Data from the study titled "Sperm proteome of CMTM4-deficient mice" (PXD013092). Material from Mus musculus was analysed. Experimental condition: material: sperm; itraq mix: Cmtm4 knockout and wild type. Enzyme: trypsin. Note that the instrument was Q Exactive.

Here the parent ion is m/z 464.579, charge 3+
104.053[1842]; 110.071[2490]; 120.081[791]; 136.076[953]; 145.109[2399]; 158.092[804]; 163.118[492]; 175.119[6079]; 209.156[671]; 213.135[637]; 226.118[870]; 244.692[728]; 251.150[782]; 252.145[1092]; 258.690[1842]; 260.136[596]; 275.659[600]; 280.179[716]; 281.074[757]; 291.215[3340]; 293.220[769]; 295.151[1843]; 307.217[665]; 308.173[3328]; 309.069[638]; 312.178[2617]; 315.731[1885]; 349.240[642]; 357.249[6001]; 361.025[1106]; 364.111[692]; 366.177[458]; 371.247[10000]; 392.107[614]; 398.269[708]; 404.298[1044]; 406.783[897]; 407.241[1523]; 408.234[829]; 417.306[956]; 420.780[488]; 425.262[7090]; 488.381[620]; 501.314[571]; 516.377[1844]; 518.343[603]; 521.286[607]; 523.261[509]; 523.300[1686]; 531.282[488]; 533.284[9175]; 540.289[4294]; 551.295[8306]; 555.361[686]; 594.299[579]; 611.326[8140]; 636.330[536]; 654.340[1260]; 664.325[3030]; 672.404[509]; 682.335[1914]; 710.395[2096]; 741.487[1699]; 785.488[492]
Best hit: [iTRAQ4plex]-YVGSMVADIHR, probability 99%
Modifications: an iTRAQ 4-plex tag on the N-terminus
Intensity explained: 61%
Bonds covered: 9 of 10
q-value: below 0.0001
Taxon: Mus musculus
Peak identities:
104.053[1842] (imm(M)); 110.071[2490] (imm(H)); 120.081[791] (?); 136.076[953] (imm(Y)); 145.109[2399] (cleaved tag); 158.092[804] (y1-NH3+); 163.118[492] (?); 175.119[6079] (y1+); 209.156[671] (?); 213.135[637] (y3++); 226.118[870] (?); 244.692[728] (?); 251.150[782] (IH internal); 252.145[1092] (?); 258.690[1842] (?); 260.136[596] (?); 275.659[600] (?); 280.179[716] (a1+); 281.074[757] (?); 291.215[3340] (?); 293.220[769] (?); 295.151[1843] (y2-NH3+); 307.217[665] (?); 308.173[3328] (b1+); 309.069[638] (?); 312.178[2617] (y2+); 315.731[1885] (?); 349.240[642] (?); 357.249[6001] (?); 361.025[1106] (?); 364.111[692] (?); 366.177[458] (DIH internal); 371.247[10000] (?); 392.107[614] (?); 398.269[708] (?); 404.298[1044] (?); 406.783[897] (?); 407.241[1523] (b2+); 408.234[829] (y3-NH3+); 417.306[956] (?); 420.780[488] (?); 425.262[7090] (y3+); 488.381[620] (?); 501.314[571] (?); 516.377[1844] (?); 518.343[603] (?); 521.286[607] (?); 523.261[509] (y4-NH3+); 523.300[1686] (a4+); 531.282[488] (?); 533.284[9175] (b4-H2O+); 540.289[4294] (y4+); 551.295[8306] (b4+); 555.361[686] (?); 594.299[579] (y5-NH3+); 611.326[8140] (y5+); 636.330[536] (?); 654.340[1260] (a5+); 664.325[3030] (b5-H2O+); 672.404[509] (?); 682.335[1914] (b5+); 710.395[2096] (y6+); 741.487[1699] (?); 785.488[492] (?)